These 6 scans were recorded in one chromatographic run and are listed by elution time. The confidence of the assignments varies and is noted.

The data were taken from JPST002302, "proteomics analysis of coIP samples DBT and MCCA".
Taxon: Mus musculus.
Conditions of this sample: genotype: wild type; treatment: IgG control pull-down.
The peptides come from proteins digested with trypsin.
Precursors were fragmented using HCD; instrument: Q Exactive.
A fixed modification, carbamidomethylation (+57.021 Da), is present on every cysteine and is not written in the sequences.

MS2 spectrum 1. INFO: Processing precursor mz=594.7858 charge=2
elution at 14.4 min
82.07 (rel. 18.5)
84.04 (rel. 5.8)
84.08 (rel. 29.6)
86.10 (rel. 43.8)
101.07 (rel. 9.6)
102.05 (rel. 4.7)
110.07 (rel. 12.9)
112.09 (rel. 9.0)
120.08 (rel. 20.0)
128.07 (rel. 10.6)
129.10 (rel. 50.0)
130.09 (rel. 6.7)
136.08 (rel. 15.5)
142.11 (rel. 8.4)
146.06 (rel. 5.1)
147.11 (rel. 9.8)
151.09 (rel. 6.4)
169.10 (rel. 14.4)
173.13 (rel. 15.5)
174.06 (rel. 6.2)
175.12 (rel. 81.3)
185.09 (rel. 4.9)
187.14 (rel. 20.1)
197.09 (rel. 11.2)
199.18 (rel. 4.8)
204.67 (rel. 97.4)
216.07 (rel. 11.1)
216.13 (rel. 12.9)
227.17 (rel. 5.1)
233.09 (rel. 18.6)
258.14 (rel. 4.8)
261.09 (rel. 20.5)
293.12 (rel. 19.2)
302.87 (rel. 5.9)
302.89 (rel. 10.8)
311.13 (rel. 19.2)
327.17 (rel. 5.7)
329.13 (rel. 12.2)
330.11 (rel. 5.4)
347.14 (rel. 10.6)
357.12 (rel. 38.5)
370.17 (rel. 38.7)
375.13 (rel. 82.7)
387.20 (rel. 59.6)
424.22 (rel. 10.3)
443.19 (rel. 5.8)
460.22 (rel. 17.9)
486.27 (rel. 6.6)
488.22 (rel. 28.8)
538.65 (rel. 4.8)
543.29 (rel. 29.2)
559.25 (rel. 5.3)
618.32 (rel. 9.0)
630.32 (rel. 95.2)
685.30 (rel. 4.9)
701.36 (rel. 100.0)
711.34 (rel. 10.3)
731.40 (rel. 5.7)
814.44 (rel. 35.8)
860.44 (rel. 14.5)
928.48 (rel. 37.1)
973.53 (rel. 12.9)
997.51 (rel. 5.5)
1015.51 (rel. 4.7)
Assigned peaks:
* 86.10 = imm(L/I)
* 112.09 = imm(R-NH3)
* 146.06 = a1
* 174.06 = b1
* 175.12 = y1
* 233.09 = a2
* 261.09 = b2
* 347.14 = a3
* 357.12 = b3-H2O
* 370.17 = y3-NH3
* 375.13 = b3
* 387.20 = y3
* 460.22 = a4
* 486.27 = y4
* 488.22 = b4
* 543.29 = y5
* 559.25 = b5
* 630.32 = y6
* 685.30 = b7-H2O
* 701.36 = y7
* 814.44 = y8
* 928.48 = y9
* 997.51 = y10-H2O
* 1015.51 = y10
First choice: [Acetyl]-MSNLASGVPDR, 90%

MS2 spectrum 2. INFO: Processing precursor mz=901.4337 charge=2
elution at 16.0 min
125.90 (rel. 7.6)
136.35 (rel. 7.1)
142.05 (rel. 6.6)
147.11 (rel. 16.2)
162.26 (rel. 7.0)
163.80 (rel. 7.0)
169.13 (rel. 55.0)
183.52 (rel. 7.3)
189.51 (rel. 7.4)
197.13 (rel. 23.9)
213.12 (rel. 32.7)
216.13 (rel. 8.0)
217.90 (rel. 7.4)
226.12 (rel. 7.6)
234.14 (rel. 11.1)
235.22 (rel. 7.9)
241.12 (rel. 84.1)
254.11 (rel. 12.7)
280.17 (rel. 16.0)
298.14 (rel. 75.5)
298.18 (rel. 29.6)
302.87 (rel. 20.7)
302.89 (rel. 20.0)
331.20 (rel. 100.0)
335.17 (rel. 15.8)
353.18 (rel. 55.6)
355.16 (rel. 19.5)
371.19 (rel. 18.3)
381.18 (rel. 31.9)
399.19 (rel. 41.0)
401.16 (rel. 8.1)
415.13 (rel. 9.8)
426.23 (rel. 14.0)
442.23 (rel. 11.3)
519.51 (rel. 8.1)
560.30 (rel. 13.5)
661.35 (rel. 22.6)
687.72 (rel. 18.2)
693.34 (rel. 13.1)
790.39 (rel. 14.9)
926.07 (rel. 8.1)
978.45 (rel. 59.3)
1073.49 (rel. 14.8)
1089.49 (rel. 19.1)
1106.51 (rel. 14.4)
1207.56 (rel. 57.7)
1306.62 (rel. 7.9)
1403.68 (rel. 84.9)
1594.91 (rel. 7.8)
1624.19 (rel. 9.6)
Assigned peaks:
* 147.11 = y1
* 169.13 = internal PV-CO
* 197.13 = internal PV
* 213.12 = a2
* 216.13 = y2-H2O
* 226.12 = internal QP
* 234.14 = y2
* 241.12 = b2
* 280.17 = internal TPV-H2O
* 298.14 = b3
* 298.18 = internal TPV
* 331.20 = y3
* 371.19 = a4
* 381.18 = b4-H2O
* 399.19 = b4
* 426.23 = internal PVTQ
* 442.23 = y4-NH3
* 560.30 = y5
* 661.35 = y6
* 693.34 = y13-H2O++
* 790.39 = y7
* 978.45 = y9
* 1089.49 = y10-NH3
* 1106.51 = y10
* 1207.56 = y11
* 1306.62 = y12
* 1403.68 = y13
First choice: [Delta:H(2)C(2)]-VDGTPVTQGMETTQPSK, 85%

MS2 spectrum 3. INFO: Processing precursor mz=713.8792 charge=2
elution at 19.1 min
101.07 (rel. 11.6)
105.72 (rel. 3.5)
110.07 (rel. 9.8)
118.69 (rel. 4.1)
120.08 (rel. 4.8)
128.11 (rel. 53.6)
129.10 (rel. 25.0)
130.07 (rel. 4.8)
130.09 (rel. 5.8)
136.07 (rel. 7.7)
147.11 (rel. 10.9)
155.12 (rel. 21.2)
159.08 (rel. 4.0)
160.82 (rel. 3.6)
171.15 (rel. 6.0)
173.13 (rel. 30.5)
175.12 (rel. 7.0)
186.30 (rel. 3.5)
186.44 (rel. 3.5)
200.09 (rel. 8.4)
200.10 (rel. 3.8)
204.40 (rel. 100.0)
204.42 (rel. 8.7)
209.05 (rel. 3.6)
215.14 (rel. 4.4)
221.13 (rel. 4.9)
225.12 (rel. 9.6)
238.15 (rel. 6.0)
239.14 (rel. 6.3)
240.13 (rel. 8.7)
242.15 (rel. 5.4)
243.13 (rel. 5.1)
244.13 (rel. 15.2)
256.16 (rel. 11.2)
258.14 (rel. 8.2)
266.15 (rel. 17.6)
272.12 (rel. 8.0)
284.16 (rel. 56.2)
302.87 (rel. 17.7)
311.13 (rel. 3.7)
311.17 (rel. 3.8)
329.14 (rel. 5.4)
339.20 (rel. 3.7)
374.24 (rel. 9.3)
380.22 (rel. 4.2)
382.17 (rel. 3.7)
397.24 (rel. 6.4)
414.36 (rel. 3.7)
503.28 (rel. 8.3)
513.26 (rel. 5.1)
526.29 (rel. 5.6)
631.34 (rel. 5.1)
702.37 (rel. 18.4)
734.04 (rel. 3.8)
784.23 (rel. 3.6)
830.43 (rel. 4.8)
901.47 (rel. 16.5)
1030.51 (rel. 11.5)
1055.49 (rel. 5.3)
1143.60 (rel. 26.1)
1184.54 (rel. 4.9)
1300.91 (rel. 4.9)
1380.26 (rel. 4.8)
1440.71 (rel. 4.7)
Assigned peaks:
* 101.07 = imm(Q)
* 128.11 = a1
* 129.10 = y1-H2O
* 130.09 = y1-NH3
* 147.11 = y1
* 256.16 = a2
* 258.14 = y2-NH3
* 266.15 = b2-H2O
* 284.16 = b2
* 311.13 = internal EAQ-H2O
* 329.14 = internal EAQ
* 374.24 = y3
* 380.22 = b3-NH3
* 397.24 = b3
* 503.28 = y4
* 526.29 = b4
* 631.34 = y5
* 702.37 = y6
* 830.43 = y7
* 901.47 = y8
* 1030.51 = y9
* 1143.60 = y10
First choice: [Acetyl]-LQLEAQAQEVQK, 80%

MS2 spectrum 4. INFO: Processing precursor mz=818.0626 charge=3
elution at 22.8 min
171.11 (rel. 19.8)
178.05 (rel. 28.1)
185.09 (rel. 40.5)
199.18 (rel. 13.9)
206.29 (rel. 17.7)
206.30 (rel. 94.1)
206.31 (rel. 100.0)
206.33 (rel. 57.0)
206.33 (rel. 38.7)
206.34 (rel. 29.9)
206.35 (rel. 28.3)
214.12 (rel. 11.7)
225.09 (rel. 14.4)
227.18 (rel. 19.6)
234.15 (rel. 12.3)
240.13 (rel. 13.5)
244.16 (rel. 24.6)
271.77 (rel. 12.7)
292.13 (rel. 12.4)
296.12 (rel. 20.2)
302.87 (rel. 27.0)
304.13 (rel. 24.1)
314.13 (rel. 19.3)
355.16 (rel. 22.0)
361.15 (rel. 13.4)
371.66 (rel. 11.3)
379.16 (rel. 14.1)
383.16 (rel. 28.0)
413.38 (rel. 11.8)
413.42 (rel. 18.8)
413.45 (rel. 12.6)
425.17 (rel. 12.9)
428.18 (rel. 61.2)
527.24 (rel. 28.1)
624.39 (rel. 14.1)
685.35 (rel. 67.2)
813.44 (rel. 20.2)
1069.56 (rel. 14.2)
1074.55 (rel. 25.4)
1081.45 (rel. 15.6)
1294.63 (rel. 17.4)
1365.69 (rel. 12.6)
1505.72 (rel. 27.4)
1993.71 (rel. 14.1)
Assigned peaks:
* 185.09 = b2
* 244.16 = y2
* 296.12 = b3-H2O
* 314.13 = b3
* 355.16 = internal PEQ
* 428.18 = b4
* 527.24 = b5
* 685.35 = y6
* 813.44 = y7
* 1069.56 = y9
* 1505.72 = y12
First choice: [Delta:H(2)C(2)]-ASENVGTYVSWYQQKPEQSPK, 40%

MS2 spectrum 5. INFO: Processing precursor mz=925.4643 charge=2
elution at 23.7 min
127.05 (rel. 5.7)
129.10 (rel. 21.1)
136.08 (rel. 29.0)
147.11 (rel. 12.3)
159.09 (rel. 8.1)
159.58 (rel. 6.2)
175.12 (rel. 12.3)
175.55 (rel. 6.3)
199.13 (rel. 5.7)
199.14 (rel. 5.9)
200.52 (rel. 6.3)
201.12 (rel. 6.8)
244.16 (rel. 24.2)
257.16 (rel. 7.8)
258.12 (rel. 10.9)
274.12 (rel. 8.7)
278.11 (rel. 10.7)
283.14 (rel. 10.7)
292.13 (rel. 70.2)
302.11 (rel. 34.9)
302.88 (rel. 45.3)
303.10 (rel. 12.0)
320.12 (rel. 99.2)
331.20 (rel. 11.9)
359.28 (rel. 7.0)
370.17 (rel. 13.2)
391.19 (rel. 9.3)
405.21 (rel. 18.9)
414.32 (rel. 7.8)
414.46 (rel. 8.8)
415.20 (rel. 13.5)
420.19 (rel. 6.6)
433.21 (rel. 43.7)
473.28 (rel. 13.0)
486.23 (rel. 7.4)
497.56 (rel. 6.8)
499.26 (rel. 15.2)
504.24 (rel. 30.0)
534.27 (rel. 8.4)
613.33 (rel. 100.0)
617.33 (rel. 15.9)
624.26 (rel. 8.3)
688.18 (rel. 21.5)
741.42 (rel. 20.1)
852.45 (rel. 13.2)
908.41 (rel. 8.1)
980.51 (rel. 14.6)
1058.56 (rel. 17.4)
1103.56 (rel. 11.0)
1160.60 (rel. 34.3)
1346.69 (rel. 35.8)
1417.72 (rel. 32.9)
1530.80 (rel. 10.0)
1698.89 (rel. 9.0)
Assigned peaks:
* 129.10 = y1-H2O
* 136.08 = imm(Y)
* 147.11 = y1
* 159.09 = imm(W)
* 244.16 = y2
* 257.16 = internal QK
* 258.12 = internal AW
* 283.14 = internal PGQ
* 292.13 = a2
* 302.11 = b2-H2O
* 303.10 = b2-NH3
* 320.12 = b2
* 331.20 = y3
* 370.17 = internal PGQS
* 405.21 = a3
* 415.20 = b3-H2O
* 420.19 = internal YQQ
* 433.21 = b3
* 486.23 = b4-H2O
* 504.24 = b4
* 534.27 = internal YLAW
* 613.33 = y6
* 741.42 = y7
* 852.45 = y8-NH3
* 980.51 = y9-NH3
* 1160.60 = y10
* 1346.69 = y11
* 1417.72 = y12
* 1530.80 = y13
First choice: [Acetyl]-NYLAWYQQKPGQSPK, 40%

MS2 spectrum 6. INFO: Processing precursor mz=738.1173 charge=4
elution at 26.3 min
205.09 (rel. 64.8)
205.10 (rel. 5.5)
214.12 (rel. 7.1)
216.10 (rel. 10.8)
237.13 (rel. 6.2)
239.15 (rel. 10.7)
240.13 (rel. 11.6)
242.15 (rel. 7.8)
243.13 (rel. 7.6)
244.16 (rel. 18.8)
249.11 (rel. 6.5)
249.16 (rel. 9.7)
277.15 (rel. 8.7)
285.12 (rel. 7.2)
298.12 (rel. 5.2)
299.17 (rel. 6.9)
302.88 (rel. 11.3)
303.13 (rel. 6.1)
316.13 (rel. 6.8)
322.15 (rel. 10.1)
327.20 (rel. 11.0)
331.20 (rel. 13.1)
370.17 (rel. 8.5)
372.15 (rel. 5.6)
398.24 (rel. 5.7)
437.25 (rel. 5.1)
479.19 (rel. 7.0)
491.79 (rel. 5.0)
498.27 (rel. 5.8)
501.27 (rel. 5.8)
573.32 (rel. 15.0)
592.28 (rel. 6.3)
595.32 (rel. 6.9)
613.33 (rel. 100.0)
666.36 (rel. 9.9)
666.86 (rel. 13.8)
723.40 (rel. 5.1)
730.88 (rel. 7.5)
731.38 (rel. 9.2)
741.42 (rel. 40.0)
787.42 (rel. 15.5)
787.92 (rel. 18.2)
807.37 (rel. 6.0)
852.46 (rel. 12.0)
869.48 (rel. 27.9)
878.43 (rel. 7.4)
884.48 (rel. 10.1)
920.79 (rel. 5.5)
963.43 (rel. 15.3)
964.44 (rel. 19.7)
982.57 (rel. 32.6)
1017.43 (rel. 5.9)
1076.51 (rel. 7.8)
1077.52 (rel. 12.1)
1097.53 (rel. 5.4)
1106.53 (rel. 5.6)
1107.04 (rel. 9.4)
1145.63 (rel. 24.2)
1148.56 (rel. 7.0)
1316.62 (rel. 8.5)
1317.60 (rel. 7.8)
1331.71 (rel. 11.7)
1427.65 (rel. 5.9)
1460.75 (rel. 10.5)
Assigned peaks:
* 216.10 = internal SQ
* 237.13 = internal VH
* 242.15 = internal LQ
* 243.13 = internal LE
* 244.16 = y2
* 249.16 = internal YL-CO
* 277.15 = internal YL
* 285.12 = b3-H2O
* 298.12 = internal EW-H2O
* 303.13 = b3
* 316.13 = internal EW
* 331.20 = y3
* 370.17 = internal PGQS
* 372.15 = b4-H2O
* 437.25 = internal SIVH
* 479.19 = internal EWY
* 491.79 = y9++
* 498.27 = y5-H2O
* 573.32 = y10++
* 592.28 = internal YLEW
* 595.32 = y6-H2O
* 613.33 = y6
* 666.36 = y11++
* 666.86 = y11++ 13C
* 730.88 = y12++
* 731.38 = y12++ 13C
* 741.42 = y7
* 787.42 = y13++
* 787.92 = y13++ 13C
* 852.46 = y8-NH3
* 869.48 = y8
* 982.57 = y9
* 1145.63 = y10
* 1331.71 = y11
* 1460.75 = y12
First choice: SSQSIVHSNGNTYLEWYLQKPGQSPK picked at isotope +1, 90%